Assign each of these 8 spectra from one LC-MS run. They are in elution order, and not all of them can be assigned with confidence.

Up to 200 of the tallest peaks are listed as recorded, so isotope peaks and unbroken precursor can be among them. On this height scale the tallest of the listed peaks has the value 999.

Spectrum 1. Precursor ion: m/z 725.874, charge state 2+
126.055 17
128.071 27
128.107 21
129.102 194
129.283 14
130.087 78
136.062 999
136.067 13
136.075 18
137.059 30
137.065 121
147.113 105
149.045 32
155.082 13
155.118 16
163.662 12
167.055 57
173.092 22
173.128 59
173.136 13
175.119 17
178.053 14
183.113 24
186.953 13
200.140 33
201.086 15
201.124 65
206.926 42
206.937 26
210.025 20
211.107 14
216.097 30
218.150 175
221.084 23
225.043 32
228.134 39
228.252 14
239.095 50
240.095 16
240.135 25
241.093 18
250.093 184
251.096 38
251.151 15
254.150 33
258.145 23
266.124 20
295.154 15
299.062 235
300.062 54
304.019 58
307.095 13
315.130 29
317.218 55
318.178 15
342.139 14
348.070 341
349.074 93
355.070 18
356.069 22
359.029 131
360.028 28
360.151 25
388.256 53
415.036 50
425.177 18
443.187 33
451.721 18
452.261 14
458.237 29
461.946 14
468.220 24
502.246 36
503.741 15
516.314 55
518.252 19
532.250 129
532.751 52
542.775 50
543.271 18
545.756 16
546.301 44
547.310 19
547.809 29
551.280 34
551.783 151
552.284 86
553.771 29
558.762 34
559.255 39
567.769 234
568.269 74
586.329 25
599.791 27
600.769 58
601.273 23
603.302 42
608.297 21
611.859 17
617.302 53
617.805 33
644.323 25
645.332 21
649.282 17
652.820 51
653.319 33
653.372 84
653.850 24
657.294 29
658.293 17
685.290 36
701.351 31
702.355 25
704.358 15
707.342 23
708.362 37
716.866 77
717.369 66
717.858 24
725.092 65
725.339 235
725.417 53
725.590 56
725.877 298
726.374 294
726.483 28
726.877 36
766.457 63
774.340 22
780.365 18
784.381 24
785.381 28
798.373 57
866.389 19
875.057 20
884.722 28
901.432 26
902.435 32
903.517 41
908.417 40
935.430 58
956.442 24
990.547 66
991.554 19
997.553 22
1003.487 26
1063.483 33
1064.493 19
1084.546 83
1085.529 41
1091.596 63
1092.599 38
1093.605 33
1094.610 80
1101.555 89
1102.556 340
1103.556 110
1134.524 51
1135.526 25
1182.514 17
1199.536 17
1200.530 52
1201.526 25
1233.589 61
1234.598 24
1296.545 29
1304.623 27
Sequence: GSNTTSHLHQAVAK
Match confidence: 99%
Assigned peaks: y(1) = 147.113; y(2) = 218.150; y(3) = 317.218; y(4) = 388.256; y(5) = 516.314; y(6) = 653.372; y(7) = 766.457; y(8) = 903.517; y(8)^2 = 452.261; y(9) = 990.547; y(10) = 1091.596; y(10)^2 = 546.301; y(12)^2 = 653.850; b(4) = 360.151; b(7) = 685.290; b(8) = 798.373; b(9) = 935.430; b(9)^2 = 468.220; b(10) = 1063.483; b(10)^2 = 532.250; b(11) = 1134.524; b(11)^2 = 567.769; b(12) = 1233.589; b(12)^2 = 617.302; b(13) = 1304.623; b(13)^2 = 652.820; y(1)-18 = 129.102; y(1)-17 = 130.087; y(2)-18 = 200.140; y(2)-17 = 201.124; b(3)-18 = 241.093; b(4)-18 = 342.139; b(5)-18 = 443.187; b(8)-18 = 780.365; b(11)-18^2 = 558.762; b(11)-17^2 = 559.255; b(12)-18^2 = 608.297; a(7) = 657.294; precursor-18^2 = 716.866; precursor^2 = 725.877; b(10)^2 isotope = 532.751; b(11)^2 isotope = 568.269; b(12)^2 isotope = 617.805; b(13)^2 isotope = 653.319; a(7) isotope = 658.293; precursor-18^2 isotope = 717.369; precursor^2 isotope = 726.374; precursor^2 2nd isotope = 726.877; y(9) isotope = 991.554; b(10) isotope = 1064.493; y(10) isotope = 1092.599; y(10) 2nd isotope = 1093.605; b(11) isotope = 1135.526; b(12) isotope = 1234.598

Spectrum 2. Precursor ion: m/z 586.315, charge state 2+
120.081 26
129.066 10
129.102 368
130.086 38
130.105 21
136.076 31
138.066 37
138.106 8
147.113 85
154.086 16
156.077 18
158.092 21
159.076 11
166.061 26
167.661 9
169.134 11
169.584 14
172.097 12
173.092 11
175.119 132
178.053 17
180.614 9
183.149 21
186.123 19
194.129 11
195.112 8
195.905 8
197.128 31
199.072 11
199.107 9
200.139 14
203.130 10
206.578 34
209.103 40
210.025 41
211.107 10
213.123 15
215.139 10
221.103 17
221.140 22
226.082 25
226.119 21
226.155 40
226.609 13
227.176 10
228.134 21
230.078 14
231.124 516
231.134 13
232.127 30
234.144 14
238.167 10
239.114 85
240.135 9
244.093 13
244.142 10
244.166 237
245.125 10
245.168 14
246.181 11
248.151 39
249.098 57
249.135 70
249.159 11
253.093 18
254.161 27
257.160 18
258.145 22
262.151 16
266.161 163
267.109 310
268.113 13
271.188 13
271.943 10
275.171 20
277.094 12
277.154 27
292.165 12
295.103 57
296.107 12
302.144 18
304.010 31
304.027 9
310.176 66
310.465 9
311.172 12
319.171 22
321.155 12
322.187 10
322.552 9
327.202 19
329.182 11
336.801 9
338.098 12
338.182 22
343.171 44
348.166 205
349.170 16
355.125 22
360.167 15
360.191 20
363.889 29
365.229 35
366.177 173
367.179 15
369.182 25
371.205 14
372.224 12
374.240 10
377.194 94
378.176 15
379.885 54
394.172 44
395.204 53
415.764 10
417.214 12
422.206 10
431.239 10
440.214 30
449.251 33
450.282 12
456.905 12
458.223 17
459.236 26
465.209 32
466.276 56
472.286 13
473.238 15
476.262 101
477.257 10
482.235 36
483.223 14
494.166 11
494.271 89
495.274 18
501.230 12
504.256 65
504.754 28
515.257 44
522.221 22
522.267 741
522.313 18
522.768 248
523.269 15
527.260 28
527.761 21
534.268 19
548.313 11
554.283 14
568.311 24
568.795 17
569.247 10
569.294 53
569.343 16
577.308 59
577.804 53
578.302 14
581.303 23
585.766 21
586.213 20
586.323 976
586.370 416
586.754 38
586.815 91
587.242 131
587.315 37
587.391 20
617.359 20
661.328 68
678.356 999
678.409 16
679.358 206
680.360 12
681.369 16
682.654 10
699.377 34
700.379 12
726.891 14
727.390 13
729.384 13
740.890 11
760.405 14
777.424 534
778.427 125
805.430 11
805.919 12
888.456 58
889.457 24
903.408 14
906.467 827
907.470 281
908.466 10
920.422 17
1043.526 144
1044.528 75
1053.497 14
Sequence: KHEVPVYGSR
Match confidence: 99%
Assigned peaks: y(1) = 175.119; y(2) = 262.151; y(3) = 319.171; y(4) = 482.235; y(5) = 581.303; y(6) = 678.356; y(7) = 777.424; y(8) = 906.467; y(9) = 1043.526; y(9)^2 = 522.267; b(2) = 266.161; b(3) = 395.204; b(4) = 494.271; y(1)-17 = 158.092; y(2)-18 = 244.142; y(2)-17 = 245.125; y(3)-17 = 302.144; y(4)-17 = 465.209; y(6)-17 = 661.328; y(7)-17 = 760.405; y(8)-18 = 888.456; b(2)-18 = 248.151; b(2)-17 = 249.135; b(3)-18 = 377.194; b(3)-17 = 378.176; b(4)-18 = 476.262; a(2) = 238.167; a(4) = 466.276; precursor-18^2 = 577.308; int. VP-28 = 169.134; int. VP = 197.128; int. HE-28 = 239.114; int. HE-18 = 249.098; int. HE = 267.109; int. HEV-18 = 348.166; int. PVY = 360.191; int. HEV = 366.177; int. PVYG = 417.214; Y immonium = 136.076; int. HE isotope = 268.113; int. HEV-18 isotope = 349.170; int. HEV isotope = 367.179; b(4) isotope = 495.274; y(9)^2 isotope = 522.768; y(9)^2 2nd isotope = 523.269; precursor-18^2 isotope = 577.804; precursor-18^2 2nd isotope = 578.302; y(6) isotope = 679.358; y(6) 2nd isotope = 680.360; y(7) isotope = 778.427; y(8)-18 isotope = 889.457; y(8) isotope = 907.470; y(8) 2nd isotope = 908.466; y(9) isotope = 1044.528

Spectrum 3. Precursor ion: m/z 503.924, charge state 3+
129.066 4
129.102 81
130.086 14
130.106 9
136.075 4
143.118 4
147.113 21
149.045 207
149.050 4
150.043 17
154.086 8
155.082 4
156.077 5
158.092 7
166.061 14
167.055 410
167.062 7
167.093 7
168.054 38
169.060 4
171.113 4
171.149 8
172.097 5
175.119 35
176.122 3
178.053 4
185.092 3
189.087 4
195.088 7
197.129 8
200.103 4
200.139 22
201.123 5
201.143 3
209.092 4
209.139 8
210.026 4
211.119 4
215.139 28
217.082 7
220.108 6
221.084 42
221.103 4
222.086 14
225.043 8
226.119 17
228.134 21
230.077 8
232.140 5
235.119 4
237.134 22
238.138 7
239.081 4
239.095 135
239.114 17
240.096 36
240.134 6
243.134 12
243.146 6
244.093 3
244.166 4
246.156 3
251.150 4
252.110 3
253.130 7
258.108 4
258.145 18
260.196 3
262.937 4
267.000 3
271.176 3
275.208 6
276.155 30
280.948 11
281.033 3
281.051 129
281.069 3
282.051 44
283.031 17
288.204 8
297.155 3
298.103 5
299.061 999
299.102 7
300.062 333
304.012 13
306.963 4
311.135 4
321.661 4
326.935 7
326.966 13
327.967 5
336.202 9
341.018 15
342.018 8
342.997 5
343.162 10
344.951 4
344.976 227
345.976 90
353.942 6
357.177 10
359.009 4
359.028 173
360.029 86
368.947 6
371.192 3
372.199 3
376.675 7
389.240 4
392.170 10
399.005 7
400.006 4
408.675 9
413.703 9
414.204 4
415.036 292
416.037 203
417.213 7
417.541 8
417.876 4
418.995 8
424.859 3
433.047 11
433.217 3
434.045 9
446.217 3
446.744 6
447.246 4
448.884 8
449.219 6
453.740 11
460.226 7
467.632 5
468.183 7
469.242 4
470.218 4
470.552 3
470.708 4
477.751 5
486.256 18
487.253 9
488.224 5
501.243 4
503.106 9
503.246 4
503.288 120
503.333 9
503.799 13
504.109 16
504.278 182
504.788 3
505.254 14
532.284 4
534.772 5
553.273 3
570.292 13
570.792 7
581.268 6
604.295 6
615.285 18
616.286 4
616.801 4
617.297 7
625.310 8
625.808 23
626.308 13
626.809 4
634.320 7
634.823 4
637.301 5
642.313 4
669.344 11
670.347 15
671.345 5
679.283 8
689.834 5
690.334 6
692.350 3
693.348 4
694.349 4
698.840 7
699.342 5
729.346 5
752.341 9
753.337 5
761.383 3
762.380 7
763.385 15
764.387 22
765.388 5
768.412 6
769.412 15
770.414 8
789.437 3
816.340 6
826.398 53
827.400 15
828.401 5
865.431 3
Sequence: LEQANKPSHLC(cam)GR
Match confidence: 80%
Other candidates: none of these 20%
Assigned peaks: y(1) = 175.119; y(2) = 232.140; y(3) = 392.170; y(4)^2 = 253.130; y(5) = 642.313; y(5)^2 = 321.661; y(6) = 729.346; y(7) = 826.398; y(7)^2 = 413.703; y(8)^2 = 477.751; y(9)^2 = 534.772; y(10)^2 = 570.292; y(11)^2 = 634.320; y(12)^2 = 698.840; b(2) = 243.134; b(3) = 371.192; y(1)-17 = 158.092; y(4)-17 = 488.224; y(8)-17^2 = 469.242; y(11)-18^2 = 625.310; y(11)-17^2 = 625.808; y(12)-18^2 = 689.834; y(12)-17^2 = 690.334; b(7)-17 = 764.387; a(2) = 215.139; y(1) isotope = 176.122; y(7)^2 isotope = 414.204; y(10)^2 isotope = 570.792; y(11)-17^2 isotope = 626.308; y(11)-17^2 2nd isotope = 626.809; y(11)^2 isotope = 634.823; y(12)^2 isotope = 699.342; b(7)-17 isotope = 765.388; y(7) isotope = 827.400; y(7) 2nd isotope = 828.401

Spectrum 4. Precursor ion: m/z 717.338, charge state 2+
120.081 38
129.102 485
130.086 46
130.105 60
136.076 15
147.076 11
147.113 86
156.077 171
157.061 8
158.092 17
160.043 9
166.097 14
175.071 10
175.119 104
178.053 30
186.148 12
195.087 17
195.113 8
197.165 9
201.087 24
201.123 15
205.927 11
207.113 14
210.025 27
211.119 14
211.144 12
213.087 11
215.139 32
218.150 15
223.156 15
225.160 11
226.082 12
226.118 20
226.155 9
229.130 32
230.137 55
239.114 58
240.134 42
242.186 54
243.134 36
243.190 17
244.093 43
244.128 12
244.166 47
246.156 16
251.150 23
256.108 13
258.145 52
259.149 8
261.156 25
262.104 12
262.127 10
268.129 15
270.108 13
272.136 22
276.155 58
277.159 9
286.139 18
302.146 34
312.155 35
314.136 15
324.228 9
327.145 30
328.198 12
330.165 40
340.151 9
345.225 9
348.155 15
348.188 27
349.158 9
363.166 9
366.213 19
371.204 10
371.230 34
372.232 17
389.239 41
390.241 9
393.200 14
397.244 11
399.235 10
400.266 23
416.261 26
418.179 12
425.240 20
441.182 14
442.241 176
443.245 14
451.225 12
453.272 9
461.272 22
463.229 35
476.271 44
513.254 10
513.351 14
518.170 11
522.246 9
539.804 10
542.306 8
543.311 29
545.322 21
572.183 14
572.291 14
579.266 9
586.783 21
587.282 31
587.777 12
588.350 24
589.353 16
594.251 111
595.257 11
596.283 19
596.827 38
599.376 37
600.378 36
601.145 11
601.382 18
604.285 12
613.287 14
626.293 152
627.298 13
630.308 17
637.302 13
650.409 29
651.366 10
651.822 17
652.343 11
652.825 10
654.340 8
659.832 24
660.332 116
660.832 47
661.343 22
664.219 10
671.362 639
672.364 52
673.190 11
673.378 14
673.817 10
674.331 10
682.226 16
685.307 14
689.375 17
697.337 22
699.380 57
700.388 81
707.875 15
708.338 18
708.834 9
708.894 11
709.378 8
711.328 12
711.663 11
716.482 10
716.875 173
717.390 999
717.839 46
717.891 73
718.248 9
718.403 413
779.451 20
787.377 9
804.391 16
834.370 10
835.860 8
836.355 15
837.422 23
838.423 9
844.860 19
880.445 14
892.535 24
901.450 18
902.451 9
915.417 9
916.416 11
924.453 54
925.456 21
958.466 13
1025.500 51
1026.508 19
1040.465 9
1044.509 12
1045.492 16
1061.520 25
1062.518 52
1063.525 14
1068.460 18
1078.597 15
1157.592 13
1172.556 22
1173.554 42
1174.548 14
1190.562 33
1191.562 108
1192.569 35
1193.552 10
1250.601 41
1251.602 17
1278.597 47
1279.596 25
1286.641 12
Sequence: SSSFTSGEREPLH
Match confidence: 90%
Assigned peaks: y(1) = 156.077; y(3) = 366.213; y(7) = 837.422; y(8) = 924.453; y(9) = 1025.500; y(9)^2 = 513.254; y(10)^2 = 586.783; y(11)^2 = 630.308; y(12)^2 = 673.817; b(2) = 175.071; b(3) = 262.104; b(10) = 1068.460; b(12) = 1278.597; y(2)-18 = 251.150; b(2)-18 = 157.061; b(3)-18 = 244.093; a(2) = 147.076; a(10) = 1040.465; a(12) = 1250.601; precursor-18^2 = 708.338; F immonium = 120.081; precursor-18^2 isotope = 708.834; y(7) isotope = 838.423; y(8) isotope = 925.456; y(9) isotope = 1026.508; a(12) isotope = 1251.602; b(12) isotope = 1279.596

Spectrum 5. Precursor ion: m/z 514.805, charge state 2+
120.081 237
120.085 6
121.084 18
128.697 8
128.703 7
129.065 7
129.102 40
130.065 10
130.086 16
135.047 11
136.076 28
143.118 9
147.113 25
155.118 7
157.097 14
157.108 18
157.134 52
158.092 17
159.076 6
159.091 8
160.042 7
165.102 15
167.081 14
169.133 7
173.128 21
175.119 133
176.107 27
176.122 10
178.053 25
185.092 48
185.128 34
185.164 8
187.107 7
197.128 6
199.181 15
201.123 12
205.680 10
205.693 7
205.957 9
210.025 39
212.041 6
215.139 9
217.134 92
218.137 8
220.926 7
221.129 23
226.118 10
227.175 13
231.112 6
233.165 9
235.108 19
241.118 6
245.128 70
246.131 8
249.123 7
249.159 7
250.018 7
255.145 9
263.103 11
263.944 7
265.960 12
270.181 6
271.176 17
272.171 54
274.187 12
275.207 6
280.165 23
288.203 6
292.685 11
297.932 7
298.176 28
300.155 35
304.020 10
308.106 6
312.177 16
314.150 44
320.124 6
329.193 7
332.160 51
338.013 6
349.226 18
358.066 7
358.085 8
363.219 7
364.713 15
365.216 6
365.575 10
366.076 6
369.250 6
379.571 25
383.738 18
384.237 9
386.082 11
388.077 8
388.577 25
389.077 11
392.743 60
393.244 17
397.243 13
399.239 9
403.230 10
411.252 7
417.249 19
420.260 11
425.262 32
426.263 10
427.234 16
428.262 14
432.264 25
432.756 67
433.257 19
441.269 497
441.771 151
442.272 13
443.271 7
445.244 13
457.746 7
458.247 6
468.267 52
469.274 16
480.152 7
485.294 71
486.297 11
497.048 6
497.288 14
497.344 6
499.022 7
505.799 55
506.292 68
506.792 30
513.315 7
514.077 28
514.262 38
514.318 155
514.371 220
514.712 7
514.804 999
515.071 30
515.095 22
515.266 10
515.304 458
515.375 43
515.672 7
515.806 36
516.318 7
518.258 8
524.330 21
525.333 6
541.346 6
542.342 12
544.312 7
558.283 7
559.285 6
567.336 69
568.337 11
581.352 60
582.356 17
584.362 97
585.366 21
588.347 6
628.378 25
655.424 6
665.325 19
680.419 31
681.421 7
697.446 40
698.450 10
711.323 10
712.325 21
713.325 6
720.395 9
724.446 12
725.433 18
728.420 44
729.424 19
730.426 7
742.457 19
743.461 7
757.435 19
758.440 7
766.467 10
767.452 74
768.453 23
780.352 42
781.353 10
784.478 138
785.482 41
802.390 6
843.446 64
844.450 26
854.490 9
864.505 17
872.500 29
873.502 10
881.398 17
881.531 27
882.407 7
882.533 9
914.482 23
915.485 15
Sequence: unassigned

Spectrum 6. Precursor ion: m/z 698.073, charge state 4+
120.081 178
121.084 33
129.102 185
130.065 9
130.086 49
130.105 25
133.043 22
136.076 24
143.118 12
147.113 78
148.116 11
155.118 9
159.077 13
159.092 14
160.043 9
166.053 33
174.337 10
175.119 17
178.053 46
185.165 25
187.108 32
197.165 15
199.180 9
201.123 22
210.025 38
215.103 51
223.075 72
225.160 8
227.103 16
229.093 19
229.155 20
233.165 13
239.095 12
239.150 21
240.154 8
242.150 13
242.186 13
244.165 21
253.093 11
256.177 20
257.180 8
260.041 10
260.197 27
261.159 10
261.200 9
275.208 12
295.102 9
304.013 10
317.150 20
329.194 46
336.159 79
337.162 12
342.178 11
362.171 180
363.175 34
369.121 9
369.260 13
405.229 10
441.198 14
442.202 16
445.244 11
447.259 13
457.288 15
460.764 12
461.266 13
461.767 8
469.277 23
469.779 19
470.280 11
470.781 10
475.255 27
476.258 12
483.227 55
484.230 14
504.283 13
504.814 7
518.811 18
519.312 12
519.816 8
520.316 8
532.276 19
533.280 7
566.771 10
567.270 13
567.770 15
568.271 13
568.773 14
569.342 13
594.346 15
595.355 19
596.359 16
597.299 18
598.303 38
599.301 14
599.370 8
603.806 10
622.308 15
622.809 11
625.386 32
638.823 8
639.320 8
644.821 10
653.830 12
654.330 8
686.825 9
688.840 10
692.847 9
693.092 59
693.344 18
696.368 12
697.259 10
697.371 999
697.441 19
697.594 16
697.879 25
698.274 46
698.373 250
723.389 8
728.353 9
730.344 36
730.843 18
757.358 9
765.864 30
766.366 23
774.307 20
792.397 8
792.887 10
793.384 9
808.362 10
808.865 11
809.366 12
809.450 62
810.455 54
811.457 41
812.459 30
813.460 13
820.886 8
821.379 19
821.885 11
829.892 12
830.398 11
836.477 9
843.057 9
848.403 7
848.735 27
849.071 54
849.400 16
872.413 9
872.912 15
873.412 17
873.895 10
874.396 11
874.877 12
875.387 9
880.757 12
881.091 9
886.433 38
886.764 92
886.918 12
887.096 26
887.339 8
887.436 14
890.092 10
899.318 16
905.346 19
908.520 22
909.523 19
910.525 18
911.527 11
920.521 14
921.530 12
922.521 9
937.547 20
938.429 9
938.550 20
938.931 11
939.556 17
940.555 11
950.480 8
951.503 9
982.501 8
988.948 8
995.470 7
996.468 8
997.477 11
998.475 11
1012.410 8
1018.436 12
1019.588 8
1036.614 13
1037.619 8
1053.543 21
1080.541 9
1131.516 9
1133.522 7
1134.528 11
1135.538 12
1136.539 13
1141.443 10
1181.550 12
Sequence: QLDQC(cam)EMILQASEYEDLEHKPGR
Match confidence: 90%
Assigned peaks: y(1) = 175.119; y(3) = 329.194; y(4) = 457.288; y(5) = 594.346; y(6) = 723.389; y(7) = 836.477; y(8) = 951.503; y(9) = 1080.541; y(10)^2 = 622.308; y(11)^2 = 686.825; y(12)^2 = 730.344; y(13)^2 = 765.864; y(14)^2 = 829.892; y(15)^2 = 886.433; b(2) = 242.150; b(6) = 774.307; b(7) = 905.346; b(8) = 1018.436; b(9) = 1131.516; y(14)-18^2 = 820.886; y(14)-17^2 = 821.379; b(7)-18 = 887.339; C(cam) immonium = 133.043; Y immonium = 136.076; y(10)^2 isotope = 622.809; y(12)^2 isotope = 730.843; y(13)^2 isotope = 766.366; y(14)-17^2 isotope = 821.885; y(14)^2 isotope = 830.398

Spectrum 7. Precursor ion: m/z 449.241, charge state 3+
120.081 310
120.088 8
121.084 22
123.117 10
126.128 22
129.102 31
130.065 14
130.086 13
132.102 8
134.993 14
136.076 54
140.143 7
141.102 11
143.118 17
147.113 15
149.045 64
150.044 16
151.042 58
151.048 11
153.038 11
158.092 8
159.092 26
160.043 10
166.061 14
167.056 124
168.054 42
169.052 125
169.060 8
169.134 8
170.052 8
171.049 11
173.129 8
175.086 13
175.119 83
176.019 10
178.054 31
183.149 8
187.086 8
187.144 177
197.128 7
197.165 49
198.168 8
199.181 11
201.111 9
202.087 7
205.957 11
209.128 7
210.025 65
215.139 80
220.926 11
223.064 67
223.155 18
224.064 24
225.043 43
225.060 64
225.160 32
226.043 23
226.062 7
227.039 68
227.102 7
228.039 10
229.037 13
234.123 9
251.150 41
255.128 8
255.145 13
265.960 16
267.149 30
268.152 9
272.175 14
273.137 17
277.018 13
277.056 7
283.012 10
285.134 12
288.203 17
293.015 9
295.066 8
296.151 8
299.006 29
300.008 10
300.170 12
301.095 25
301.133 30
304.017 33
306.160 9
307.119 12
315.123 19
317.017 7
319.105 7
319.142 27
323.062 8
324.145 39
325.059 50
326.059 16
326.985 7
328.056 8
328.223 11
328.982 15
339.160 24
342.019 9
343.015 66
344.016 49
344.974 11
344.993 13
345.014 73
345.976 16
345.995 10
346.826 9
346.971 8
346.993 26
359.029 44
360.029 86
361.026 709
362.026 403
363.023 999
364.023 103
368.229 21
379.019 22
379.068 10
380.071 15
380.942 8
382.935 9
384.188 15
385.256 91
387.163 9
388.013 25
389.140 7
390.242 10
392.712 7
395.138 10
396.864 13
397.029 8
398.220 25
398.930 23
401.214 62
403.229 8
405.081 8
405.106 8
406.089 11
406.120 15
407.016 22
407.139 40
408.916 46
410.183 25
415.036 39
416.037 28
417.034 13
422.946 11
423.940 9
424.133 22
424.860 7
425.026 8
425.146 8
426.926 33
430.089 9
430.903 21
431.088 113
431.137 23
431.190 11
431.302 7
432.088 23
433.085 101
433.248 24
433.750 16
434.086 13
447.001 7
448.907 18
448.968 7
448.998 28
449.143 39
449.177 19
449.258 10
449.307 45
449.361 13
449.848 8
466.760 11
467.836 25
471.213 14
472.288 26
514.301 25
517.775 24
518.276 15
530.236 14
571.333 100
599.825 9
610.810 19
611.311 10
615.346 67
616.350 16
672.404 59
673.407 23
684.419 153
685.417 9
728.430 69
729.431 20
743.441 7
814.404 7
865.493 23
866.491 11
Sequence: FFWHLTLPER
Match confidence: 90%
Assigned peaks: y(1) = 175.119; y(3) = 401.214; y(3)^2 = 201.111; y(4) = 514.301; y(5) = 615.346; y(6) = 728.430; y(7) = 865.493; y(7)^2 = 433.248; y(9)^2 = 599.825; y(1)-17 = 158.092; y(3)-17 = 384.188; y(8)-17^2 = 517.775; b(6)-18 = 814.404; a(2) = 267.149; F immonium = 120.081; W immonium = 159.092; F immonium isotope = 121.084; a(2) isotope = 268.152; y(7)^2 isotope = 433.750; y(8)-17^2 isotope = 518.276; y(5) isotope = 616.350; y(6) isotope = 729.431; y(7) isotope = 866.491

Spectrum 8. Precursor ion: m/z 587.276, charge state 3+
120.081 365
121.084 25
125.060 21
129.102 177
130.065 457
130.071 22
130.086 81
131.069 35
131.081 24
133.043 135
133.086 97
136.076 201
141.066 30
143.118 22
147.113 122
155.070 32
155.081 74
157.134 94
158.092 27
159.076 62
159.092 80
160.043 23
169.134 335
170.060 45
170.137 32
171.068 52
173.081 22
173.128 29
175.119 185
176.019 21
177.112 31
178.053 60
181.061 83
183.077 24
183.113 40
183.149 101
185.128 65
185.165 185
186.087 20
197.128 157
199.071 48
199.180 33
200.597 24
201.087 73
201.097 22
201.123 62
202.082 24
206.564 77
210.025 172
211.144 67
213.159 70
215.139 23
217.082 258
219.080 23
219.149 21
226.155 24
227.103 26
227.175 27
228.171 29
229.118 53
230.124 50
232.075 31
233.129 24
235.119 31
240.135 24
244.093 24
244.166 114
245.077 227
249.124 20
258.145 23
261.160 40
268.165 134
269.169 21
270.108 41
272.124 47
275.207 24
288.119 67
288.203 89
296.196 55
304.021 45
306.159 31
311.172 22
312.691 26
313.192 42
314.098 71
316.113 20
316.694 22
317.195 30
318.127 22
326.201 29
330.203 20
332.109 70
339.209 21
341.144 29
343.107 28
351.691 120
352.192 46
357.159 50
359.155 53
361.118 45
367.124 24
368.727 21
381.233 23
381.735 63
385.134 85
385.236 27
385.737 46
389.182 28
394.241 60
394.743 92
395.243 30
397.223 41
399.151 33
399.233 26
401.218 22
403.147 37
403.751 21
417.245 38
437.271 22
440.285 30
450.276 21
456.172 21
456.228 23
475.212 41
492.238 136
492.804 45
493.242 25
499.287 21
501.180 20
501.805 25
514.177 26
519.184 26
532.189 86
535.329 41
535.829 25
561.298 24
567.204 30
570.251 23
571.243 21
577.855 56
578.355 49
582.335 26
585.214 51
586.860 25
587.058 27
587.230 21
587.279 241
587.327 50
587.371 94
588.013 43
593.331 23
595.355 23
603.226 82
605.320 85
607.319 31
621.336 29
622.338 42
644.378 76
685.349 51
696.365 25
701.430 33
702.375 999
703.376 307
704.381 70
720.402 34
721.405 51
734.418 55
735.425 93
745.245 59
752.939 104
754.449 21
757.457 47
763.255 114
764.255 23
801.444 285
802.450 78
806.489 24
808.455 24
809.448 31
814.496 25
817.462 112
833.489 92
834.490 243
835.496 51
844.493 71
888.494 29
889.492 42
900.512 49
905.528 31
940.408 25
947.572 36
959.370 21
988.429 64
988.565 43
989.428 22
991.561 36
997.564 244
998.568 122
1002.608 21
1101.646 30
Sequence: DESAEAC(cam)PVVPLWMR
Match confidence: 99%
Assigned peaks: y(1) = 175.119; y(2) = 306.159; y(3) = 492.238; y(4) = 605.320; y(5) = 702.375; y(5)^2 = 351.691; y(6) = 801.444; y(7) = 900.512; y(8) = 997.564; y(8)^2 = 499.287; b(2) = 245.077; b(3) = 332.109; b(4) = 403.147; b(5) = 532.189; b(6) = 603.226; b(7) = 763.255; b(9) = 959.370; y(1)-17 = 158.092; y(3)-17 = 475.212; y(5)-17 = 685.349; b(3)-18 = 314.098; b(4)-18 = 385.134; b(5)-18 = 514.177; b(6)-18 = 585.214; b(7)-18 = 745.245; a(2) = 217.082; precursor^3 = 587.279; int. ESA-18 = 270.108; int. AEA = 272.124; int. ESA = 288.119; int. PVV = 296.196; int. EAC(cam)-18 = 343.107; int. C(cam)PV = 357.159; int. SAEA = 359.155; int. EAC(cam) = 361.118; int. PLW = 397.223; int. C(cam)PVV = 456.228; C(cam) immonium = 133.043; W immonium = 159.092; y(5)^2 isotope = 352.192; y(3) isotope = 493.242; y(5) isotope = 703.376; y(5) 2nd isotope = 704.381; b(7) isotope = 764.255; y(6) isotope = 802.450; y(8) isotope = 998.568

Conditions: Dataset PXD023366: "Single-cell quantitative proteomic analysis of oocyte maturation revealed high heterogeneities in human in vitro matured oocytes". Sampled organism(s): Homo sapiens. The sample: material: oocyte (single cell); time: metaphase II; treatment: in vitro maturation. The protease here was trypsin. For these measurements the instrument was Q Exactive HF and fragmentation was done by HCD.